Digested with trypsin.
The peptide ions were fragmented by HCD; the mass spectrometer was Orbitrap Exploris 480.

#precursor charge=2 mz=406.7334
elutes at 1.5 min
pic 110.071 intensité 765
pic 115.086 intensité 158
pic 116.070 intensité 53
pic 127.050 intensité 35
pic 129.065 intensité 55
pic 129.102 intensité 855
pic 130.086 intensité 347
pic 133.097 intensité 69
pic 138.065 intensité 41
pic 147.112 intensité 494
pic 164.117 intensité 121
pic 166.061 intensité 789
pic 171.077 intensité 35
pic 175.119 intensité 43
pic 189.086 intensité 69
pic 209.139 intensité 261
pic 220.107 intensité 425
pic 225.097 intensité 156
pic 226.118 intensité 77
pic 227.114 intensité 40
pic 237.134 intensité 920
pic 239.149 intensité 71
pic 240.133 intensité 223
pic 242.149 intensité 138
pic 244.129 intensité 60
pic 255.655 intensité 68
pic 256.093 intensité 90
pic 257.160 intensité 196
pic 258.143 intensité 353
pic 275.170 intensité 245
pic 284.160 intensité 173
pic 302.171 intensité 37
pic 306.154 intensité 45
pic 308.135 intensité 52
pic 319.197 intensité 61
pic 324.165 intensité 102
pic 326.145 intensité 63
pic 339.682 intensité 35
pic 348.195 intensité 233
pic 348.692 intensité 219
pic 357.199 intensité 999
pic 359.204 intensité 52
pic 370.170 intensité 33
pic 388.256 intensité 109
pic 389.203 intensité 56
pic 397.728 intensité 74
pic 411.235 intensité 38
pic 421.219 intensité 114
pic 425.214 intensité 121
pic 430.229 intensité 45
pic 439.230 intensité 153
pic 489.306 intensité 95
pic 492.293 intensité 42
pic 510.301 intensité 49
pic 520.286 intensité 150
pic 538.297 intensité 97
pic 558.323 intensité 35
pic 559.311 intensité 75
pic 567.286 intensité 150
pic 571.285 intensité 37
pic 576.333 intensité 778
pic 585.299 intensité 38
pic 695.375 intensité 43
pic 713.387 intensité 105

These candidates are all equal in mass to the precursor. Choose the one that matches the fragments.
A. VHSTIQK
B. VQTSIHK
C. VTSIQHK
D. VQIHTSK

Best fit: A

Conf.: very strong
Matched peaks:
  357.20 y6++
  237.13 b2+
  129.10 y1-H2O+
  576.33 y5+
  110.07 H immonium
  147.11 y1+
  258.14 y2-NH3+
  130.09 y1-NH3+
  209.14 a2+
  275.17 y2+
  348.20 y6-H2O++
  257.16 y2-H2O+
  284.16 STI-H2O internal
  225.10 HS internal
  439.23 HSTI internal
  520.29 b5-H2O+
  242.15 IQ internal
  425.21 b4+
  388.26 y3+
  713.39 y6+
  324.17 b3+
  538.30 b5+
  489.31 y4+
  559.31 y5-NH3+
  397.73 parent-H2O++
  189.09 ST internal
  326.15 HST internal
  308.14 HST-H2O internal
  510.30 a5+
  430.23 STIQ internal
  306.15 b3-H2O+
  695.38 y6-H2O+
  302.17 STI internal
  558.32 y5-H2O+
  171.08 ST-H2O internal